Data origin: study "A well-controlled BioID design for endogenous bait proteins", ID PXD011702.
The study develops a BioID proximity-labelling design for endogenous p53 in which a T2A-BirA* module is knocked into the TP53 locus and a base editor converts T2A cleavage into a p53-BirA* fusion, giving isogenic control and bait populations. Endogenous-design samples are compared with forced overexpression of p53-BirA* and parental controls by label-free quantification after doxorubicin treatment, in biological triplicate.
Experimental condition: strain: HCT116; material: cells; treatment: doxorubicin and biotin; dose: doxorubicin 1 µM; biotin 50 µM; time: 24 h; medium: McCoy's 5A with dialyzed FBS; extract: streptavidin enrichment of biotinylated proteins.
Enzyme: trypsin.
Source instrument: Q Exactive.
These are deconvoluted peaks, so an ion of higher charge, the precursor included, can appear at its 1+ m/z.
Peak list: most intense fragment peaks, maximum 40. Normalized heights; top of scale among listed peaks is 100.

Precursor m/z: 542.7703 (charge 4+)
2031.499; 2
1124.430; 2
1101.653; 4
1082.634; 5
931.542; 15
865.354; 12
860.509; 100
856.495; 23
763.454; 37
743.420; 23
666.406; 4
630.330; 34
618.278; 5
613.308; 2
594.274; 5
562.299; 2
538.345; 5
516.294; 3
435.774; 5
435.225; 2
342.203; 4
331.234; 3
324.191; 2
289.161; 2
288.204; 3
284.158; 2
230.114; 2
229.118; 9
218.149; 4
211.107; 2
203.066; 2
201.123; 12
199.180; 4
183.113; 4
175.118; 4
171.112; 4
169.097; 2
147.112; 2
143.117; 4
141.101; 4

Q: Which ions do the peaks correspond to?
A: 175.12 = y1 +R; 288.20 = y2 +I; 538.35 = y4 +HL; 666.41 = y5 +Q; 763.45 = y6 +P; 860.51 = y7 +P; 931.54 = y8 +A; 1101.65 = y10 +GL; 865.35 = b7; 1124.43 = b10 +SDG; 141.10 = int AP-CO; 143.12 = int GL-CO; 169.10 = int AP; 171.11 = int GL; 203.07 = int SD

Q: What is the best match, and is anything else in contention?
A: {"HHERCSDSDGLAPPQHLIR": "90%"}

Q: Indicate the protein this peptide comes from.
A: Cellular tumor antigen p53 (TP53, P04637), residues 178 to 196.

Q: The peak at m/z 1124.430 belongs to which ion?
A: What appears at m/z 1124.430 is b10, namely the first 10 residues (HHERCSDSDG), charge 1+.

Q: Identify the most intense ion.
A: m/z: 860.509 | Ion: y7 | Description: the last 7 residues (PPQHLIR), charge 1+